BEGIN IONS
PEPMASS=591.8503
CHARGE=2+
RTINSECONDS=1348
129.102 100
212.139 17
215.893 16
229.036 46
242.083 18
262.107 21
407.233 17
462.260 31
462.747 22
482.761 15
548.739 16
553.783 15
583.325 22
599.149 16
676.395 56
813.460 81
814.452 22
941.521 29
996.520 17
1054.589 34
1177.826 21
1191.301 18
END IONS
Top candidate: KLQHSTSILR
P(correct): 0.90
Mass error: -1.7 ppm
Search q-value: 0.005
Taxon: Homo sapiens
Measured neutral mass: 1181.686 Da
Annotated peaks:
y7: 813.460
y6: 676.395
y9: 1054.589
y8-18^2: 462.260
y8: 941.521
y8-17^2: 462.747
y7^2: 407.233

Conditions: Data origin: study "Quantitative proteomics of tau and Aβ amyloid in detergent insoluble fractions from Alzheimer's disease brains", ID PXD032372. Organism of origin: Homo sapiens. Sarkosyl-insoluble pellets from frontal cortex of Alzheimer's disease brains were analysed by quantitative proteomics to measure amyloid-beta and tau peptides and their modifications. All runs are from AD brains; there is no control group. The sample: material: frontal cortex; clinical group: Alzheimer's disease. Proteolysis: Lys-N. The fragmentation method was HCD, and the measurements were made on Orbitrap Eclipse.